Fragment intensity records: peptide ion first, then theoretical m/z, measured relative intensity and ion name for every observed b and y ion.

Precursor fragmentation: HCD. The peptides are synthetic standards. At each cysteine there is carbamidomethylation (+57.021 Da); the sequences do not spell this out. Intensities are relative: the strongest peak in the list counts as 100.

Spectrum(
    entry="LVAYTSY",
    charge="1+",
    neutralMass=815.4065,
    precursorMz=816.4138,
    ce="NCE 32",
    data={182.081: (18, "y(1)"), 213.160: (91, "b(2)"), 269.113: (39, "y(2)"), 284.197: (100, "b(3)"), 370.161: (14, "y(3)"), 447.260: (6, "b(4)"), 533.224: (4, "y(4)"), 548.308: (5, "b(5)")}
)

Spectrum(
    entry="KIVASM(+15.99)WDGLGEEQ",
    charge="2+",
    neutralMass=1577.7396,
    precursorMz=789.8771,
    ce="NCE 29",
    data={147.076: (100, "y(1)"), 242.186: (7, "b(2)"), 276.119: (36, "y(2)"), 341.255: (23, "b(3)"), 405.162: (4, "y(3)"), 412.292: (17, "b(4)"), 462.183: (15, "y(4)"), 499.324: (7, "b(5)"), 502.747: (4, "b(9)^2+"), 559.289: (3, "b(10)^2+"), 575.267: (5, "y(5)"), 587.800: (6, "b(11)^2+"), 632.289: (10, "y(6)"), 646.359: (11, "b(6)"), 652.321: (5, "b(12)^2+"), 716.842: (3, "b(13)^2+"), 747.316: (5, "y(7)"), 832.439: (8, "b(7)"), 933.395: (4, "y(8)"), 947.466: (18, "b(8)"), 1004.487: (13, "b(9)"), 1080.430: (1, "y(9)"), 1117.571: (34, "b(10)"), 1167.462: (1, "y(10)"), 1174.593: (13, "b(11)"), 1238.499: (2, "y(11)"), 1303.635: (21, "b(12)"), 1432.678: (10, "b(13)")}
)

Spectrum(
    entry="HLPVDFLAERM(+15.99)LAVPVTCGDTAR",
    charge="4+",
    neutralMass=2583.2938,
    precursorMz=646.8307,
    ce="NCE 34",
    data={175.119: (10, "y(1)"), 246.156: (2, "y(2)"), 251.150: (100, "b(2)"), 340.145: (5, "y(6)^2+"), 347.204: (20, "y(3)"), 348.203: (3, "b(3)"), 355.187: (1, "b(6)^2+"), 390.669: (6, "y(7)^2+"), 411.729: (3, "b(7)^2+"), 440.203: (1, "y(8)^2+"), 442.561: (3, "b(11)^3+"), 462.231: (5, "y(4)"), 488.729: (27, "y(9)^2+"), 519.252: (31, "y(5)"), 538.264: (4, "y(10)^2+"), 562.298: (9, "b(5)"), 589.819: (2, "b(10)^2+"), 630.324: (4, "y(12)^2+"), 663.337: (15, "b(11)^2+"), 679.283: (31, "y(6)"), 689.357: (2, "b(18)^3+"), 709.367: (13, "b(6)"), 719.879: (15, "b(12)^2+"), 755.398: (33, "b(13)^2+"), 780.331: (71, "y(7)"), 804.932: (23, "b(14)^2+"), 879.399: (12, "y(8)"), 902.993: (1, "b(16)^2+"), 976.452: (34, "y(9)"), 1075.520: (3, "y(10)"), 1259.641: (12, "y(12)")}
)

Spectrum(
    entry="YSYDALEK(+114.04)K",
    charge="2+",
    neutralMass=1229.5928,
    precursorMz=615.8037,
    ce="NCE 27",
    data={147.113: (30, "y(1)"), 251.103: (71, "b(2)"), 389.251: (44, "y(2)"), 490.756: (32, "y(7)^2+"), 518.293: (44, "y(3)"), 529.193: (15, "b(4)"), 534.272: (11, "y(8)^2+"), 631.377: (60, "y(4)"), 702.414: (65, "y(5)"), 713.314: (8, "b(6)"), 817.441: (100, "y(6)"), 980.505: (95, "y(7)"), 1067.537: (63, "y(8)")}
)

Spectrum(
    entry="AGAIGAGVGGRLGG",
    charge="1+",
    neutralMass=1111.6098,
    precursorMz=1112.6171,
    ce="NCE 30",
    data={313.187: (15, "b(4)"), 370.208: (18, "b(5)"), 516.289: (18, "y(6)"), 597.336: (29, "b(8)"), 672.379: (28, "y(8)"), 743.416: (20, "y(9)"), 800.437: (40, "y(10)"), 867.480: (100, "b(11)"), 980.564: (31, "b(12)"), 1037.585: (32, "b(13)")}
)

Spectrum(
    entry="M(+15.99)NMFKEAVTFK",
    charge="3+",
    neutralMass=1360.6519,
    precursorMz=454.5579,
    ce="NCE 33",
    data={147.113: (95, "y(1)"), 247.652: (5, "y(4)^2+"), 262.086: (35, "b(2)"), 294.181: (68, "y(2)"), 393.126: (29, "b(3)"), 395.229: (100, "y(3)"), 411.740: (13, "y(7)^2+"), 485.274: (26, "y(8)^2+"), 494.297: (46, "y(4)"), 540.195: (3, "b(4)"), 550.794: (17, "y(9)^2+"), 565.334: (64, "y(5)"), 607.816: (13, "y(10)^2+"), 694.377: (60, "y(6)"), 797.332: (3, "b(6)"), 822.472: (16, "y(7)")}
)

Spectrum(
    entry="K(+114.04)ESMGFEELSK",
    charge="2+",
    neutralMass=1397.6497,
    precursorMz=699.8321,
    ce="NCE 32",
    data={147.113: (13, "y(1)"), 234.145: (30, "y(2)"), 347.229: (19, "y(3)"), 372.188: (24, "b(2)"), 459.220: (11, "b(3)"), 462.200: (1, "b(7)^2+"), 476.271: (17, "y(4)"), 590.260: (7, "b(4)"), 605.314: (11, "y(5)"), 647.282: (5, "b(5)"), 752.383: (8, "y(6)"), 794.350: (9, "b(6)"), 809.404: (38, "y(7)"), 923.393: (6, "b(7)"), 940.444: (24, "y(8)"), 1027.476: (100, "y(9)"), 1052.435: (9, "b(8)"), 1156.519: (28, "y(10)"), 1165.519: (4, "b(9)"), 1252.551: (2, "b(10)")}
)

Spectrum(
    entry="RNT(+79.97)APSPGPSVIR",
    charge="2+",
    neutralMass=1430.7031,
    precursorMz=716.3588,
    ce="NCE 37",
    data={175.119: (42, "y(1)"), 271.151: (22, "b(2)"), 288.203: (2, "y(2)"), 363.219: (3, "y(7)^2+"), 452.165: (11, "b(3)"), 523.202: (3, "b(4)"), 571.356: (4, "y(5)"), 628.378: (2, "y(6)"), 707.287: (3, "b(6)"), 725.430: (21, "y(7)"), 812.462: (5, "y(8)"), 861.361: (3, "b(8)"), 909.515: (93, "y(9)"), 980.552: (100, "y(10)"), 1257.599: (3, "b(12)")}
)

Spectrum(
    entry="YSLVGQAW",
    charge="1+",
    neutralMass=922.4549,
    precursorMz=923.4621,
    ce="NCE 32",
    data={205.097: (72, "y(1)"), 251.103: (44, "b(2)"), 276.134: (100, "y(2)"), 364.187: (78, "b(3)"), 463.255: (28, "b(4)"), 560.283: (19, "y(5)"), 719.372: (28, "b(7)")}
)

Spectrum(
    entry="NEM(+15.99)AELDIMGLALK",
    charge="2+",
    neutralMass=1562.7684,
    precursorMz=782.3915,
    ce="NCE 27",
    data={147.113: (24, "y(1)"), 244.093: (38, "b(2)"), 260.197: (18, "y(2)"), 331.234: (34, "y(3)"), 391.128: (72, "b(3)"), 444.318: (3, "y(4)"), 462.165: (29, "b(4)"), 501.340: (36, "y(5)"), 591.208: (30, "b(5)"), 632.380: (39, "y(6)"), 660.849: (28, "y(12)^2+"), 704.292: (4, "b(6)"), 745.464: (31, "y(7)"), 819.319: (5, "b(7)"), 860.491: (93, "y(8)"), 932.403: (11, "b(8)"), 973.575: (100, "y(9)"), 1102.618: (83, "y(10)"), 1173.655: (96, "y(11)"), 1320.690: (37, "y(12)")}
)

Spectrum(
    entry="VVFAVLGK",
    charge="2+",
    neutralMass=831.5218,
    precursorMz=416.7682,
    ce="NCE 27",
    data={147.113: (5, "y(1)"), 199.144: (32, "b(2)"), 204.134: (16, "y(2)"), 244.166: (2, "y(5)^2+"), 317.218: (25, "y(3)"), 317.700: (3, "y(6)^2+"), 346.213: (2, "b(3)"), 416.287: (14, "y(4)"), 417.250: (6, "b(4)"), 487.324: (16, "y(5)"), 634.392: (100, "y(6)"), 733.461: (16, "y(7)")}
)

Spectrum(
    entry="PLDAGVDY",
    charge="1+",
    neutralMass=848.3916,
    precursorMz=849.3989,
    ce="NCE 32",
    data={182.081: (3, "y(1)"), 211.144: (17, "b(2)"), 297.108: (12, "y(2)"), 326.171: (100, "b(3)"), 396.177: (2, "y(3)"), 397.208: (26, "b(4)"), 454.230: (38, "b(5)"), 524.235: (2, "y(5)"), 553.298: (12, "b(6)"), 639.262: (3, "y(6)"), 668.325: (17, "b(7)")}
)